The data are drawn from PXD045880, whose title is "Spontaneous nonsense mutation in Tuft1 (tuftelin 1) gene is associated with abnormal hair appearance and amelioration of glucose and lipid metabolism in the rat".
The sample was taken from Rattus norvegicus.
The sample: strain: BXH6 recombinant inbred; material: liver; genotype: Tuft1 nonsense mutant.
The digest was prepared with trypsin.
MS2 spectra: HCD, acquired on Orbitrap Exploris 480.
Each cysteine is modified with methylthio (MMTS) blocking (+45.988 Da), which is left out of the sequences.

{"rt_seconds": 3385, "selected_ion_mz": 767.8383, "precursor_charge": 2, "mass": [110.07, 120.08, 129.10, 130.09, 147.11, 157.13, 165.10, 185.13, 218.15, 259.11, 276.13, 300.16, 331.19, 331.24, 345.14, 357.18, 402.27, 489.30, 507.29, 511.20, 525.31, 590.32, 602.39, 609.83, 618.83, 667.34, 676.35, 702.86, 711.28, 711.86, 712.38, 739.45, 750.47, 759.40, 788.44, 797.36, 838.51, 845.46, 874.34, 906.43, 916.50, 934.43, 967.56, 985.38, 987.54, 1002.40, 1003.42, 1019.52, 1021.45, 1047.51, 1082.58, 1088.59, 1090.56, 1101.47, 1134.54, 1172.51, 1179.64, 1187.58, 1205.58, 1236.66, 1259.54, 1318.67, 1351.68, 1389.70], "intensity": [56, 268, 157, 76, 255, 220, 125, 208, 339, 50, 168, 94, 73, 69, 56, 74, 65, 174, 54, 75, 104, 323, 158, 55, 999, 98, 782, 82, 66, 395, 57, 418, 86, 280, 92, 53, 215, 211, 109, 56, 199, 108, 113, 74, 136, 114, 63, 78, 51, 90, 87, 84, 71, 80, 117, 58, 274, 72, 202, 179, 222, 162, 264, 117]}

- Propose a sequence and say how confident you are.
  FQSAVQYAECQSK (confidence 99%)

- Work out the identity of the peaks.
  120.08 -> immonium F, 129.10 -> y1-H2O, 130.09 -> y1-NH3, 147.11 -> y1, 259.11 -> b2-NH3, 276.13 -> b2, 511.20 -> y4, 711.28 -> y6, 874.34 -> y7, 985.38 -> y8-NH3, 1002.40 -> y8, 1101.47 -> y9, 1172.51 -> y10, 1259.54 -> y11